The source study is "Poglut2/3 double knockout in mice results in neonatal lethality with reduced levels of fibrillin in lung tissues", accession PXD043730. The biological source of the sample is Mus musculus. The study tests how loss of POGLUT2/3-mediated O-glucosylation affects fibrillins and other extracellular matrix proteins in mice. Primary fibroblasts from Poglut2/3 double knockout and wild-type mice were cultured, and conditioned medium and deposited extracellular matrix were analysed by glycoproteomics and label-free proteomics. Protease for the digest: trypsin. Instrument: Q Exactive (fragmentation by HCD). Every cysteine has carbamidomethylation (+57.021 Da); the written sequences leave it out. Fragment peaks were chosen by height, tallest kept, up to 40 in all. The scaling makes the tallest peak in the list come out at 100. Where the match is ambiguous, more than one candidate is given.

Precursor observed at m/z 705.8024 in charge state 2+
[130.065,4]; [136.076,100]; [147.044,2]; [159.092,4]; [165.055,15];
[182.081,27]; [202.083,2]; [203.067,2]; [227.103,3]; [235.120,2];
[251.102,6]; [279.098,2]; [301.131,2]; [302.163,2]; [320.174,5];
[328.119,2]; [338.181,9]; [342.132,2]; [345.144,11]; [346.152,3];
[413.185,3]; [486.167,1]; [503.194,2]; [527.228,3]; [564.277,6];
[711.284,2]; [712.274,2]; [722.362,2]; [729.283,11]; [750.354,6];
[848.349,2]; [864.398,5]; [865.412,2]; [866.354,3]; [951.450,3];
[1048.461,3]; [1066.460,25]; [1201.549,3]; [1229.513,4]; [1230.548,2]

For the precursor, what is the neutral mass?
1409.590 Da, i.e. (m/z − 1.00728) × 2.

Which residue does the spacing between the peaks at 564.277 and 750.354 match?
The interval measures 186.077 and matches tryptophan (W), residue mass 186.079.

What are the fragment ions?
y1+ (182.081), y2+ (345.144), b3+ (338.181), b5+ (564.277), b6+ (750.354), b7+ (864.398), b9+ (1066.460), b10+ (1229.513), b3-H2O+ (320.174), a6+ (722.362), internal-NS (202.083), internal-SD (203.067), internal-PE (227.103), internal-HP (235.120), internal-DY-CO (251.102), internal-DY (279.098), internal-WN (301.131), internal-PEWN (527.228), internal-PEWNSD (729.283), imm(Y) (136.076), imm(W) (159.092)

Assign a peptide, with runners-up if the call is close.
LSHPEWNSDYY
Confidence: almost certain, 99%

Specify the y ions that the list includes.
y1 and y2.

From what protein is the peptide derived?
Collagen alpha-2(I) chain (Col1a2, Q01149), residues 1174 to 1184.

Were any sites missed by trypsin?
Count: 0.